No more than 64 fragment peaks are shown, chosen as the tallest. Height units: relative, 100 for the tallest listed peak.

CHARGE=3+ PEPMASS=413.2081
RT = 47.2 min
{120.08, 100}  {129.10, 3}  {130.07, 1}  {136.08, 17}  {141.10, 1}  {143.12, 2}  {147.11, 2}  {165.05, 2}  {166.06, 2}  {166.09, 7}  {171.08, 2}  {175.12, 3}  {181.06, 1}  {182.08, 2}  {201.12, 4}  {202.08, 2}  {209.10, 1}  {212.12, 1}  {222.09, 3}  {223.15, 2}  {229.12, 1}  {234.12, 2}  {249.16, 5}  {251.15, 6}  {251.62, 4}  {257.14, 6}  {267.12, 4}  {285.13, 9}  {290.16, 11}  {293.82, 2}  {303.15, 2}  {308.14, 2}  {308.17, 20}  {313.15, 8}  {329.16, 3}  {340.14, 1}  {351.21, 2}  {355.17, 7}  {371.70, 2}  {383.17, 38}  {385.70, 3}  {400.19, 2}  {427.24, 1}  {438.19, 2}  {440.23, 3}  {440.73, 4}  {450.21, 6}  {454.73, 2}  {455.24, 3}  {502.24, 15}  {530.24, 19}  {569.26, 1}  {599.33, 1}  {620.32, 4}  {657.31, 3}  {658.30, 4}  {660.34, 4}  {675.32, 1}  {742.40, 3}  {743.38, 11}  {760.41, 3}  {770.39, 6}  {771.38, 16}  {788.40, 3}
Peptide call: QDRFAGLHFF, very high
Mods: none
Formula: C59H80N16O14
Calculated monoisotopic mass: 1236.6040 Da
Precursor error: -1.2 ppm
Share of listed intensity explained: 66%
Bonds covered: 6 of 9
Order not fixed by the main ion series: Q1-R3, F4-A5
Fragment assignments:
| m/z | ion |
|---|---|
| 120.08 | imm. F |
| 383.17 | b_3-NH3 |
| 308.17 | int(GLH) |
| 530.24 | b_4-NH3 |
| 771.38 | b_7-NH3 |
| 285.13 | int(HF) |
| 313.15 | y_2 |
| 166.09 | y_1 |
| 770.39 | b_7-H2O |
| 257.14 | int(HF-CO) |
| 251.15 | int(LH) |
| 450.21 | y_3 |
| 658.30 | b_6-NH3 |
| 620.32 | y_5 |
| 455.24 | int(GLHF) |
| 788.40 | b_7 |
| 657.31 | b_6-H2O |
| 329.16 | b_6-H2O 2+ |
| 385.70 | b_7-H2O 2+ |
| 760.41 | a_7 |
| 223.15 | int(LH-CO) |
| 454.73 | b_8-NH3 2+ |
| 400.19 | b_3 |
| 675.32 | b_6 |

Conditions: Sample: Mus musculus. Experimental condition: material: kidney mitochondrial membranes; genotype: wild type; health: healthy; time: age 4-5 weeks. Peptides were produced with trypsin as the protease. Acquisition: HCD on Q Exactive HF.